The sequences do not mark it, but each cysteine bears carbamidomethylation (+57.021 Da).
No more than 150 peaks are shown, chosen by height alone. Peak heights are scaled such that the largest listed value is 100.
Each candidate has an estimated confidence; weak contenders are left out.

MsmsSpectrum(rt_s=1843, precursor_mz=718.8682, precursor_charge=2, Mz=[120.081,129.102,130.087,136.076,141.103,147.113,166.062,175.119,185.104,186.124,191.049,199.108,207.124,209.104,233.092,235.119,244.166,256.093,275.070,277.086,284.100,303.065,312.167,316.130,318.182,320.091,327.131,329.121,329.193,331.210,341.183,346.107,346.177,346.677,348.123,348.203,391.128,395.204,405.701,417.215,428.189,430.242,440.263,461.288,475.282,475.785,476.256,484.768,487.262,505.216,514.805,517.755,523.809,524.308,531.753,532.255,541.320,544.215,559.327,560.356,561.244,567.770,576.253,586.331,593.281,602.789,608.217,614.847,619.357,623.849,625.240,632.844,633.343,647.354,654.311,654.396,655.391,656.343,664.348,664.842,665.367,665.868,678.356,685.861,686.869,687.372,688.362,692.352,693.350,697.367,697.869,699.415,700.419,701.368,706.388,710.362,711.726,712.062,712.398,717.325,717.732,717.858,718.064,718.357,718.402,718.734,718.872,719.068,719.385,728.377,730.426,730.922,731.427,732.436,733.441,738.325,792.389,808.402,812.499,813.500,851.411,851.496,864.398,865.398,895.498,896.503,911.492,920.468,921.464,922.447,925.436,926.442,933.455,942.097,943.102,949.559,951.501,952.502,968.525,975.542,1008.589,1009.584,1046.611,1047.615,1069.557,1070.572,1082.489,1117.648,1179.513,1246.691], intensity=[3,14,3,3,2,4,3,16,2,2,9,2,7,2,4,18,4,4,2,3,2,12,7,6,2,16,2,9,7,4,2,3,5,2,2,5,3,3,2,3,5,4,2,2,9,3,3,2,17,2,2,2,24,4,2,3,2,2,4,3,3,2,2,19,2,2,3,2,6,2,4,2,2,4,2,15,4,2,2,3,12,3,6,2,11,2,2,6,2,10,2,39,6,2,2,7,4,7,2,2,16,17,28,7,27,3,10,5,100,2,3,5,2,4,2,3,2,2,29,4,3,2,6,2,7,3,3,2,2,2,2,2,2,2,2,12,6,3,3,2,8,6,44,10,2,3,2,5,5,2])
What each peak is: 175.12 [y1 +R]; 329.19 [y3 +PG]; 430.24 [y4 +T]; 487.26 [y5 +G]; 586.33 [y6 +V]; 699.42 [y7 +I]; 812.50 [y8 +I]; 949.56 [y9 +H]; 475.28 [y9^2+]; 1046.61 [y10 +P]; 523.81 [y10^2+]; 1117.65 [y11 +A]; 559.33 [y11^2+]; 1246.69 [y12 +E]; 623.85 [y12^2+]; 191.05 [b1 +[Carbamyl]-M[Oxidation]]; 320.09 [b2 +E]; 391.13 [b3 +A]; 625.24 [b5 +PH]; 738.33 [b6 +I]; 851.41 [b7 +I]; 312.17 [y3-17]; 514.81 [y10-18^2+]; 614.85 [y12-18^2+]; 256.09 [b2-64]; 327.13 [b3-64]; 561.24 [b5-64]; 686.87 [precursor-64^2+]; 710.36 [precursor-17^2+]; 718.87 [precursor^2+]; 199.11 [internal-TP]; 207.12 [internal-PH-28]; 235.12 [internal-PH]; 348.20 [internal-PHI]; 461.29 [internal-PHII]; 560.36 [internal-PHIIV]; 475.79 [y9^2+ isotope]; 524.31 [y10^2+ isotope]; 687.37 [precursor-64^2+ isotope]; 700.42 [y7 isotope]; 813.50 [y8 isotope]; 1047.62 [y10 isotope]
Proposed sequence: [Carbamyl]-M[Oxidation]EAPHIIVGTPGR (firm)
Backbone bonds with an ion: 11 of 12
Taxon: Homo sapiens

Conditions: Sampled organism(s): Homo sapiens. The experiment used HCD for fragmentation.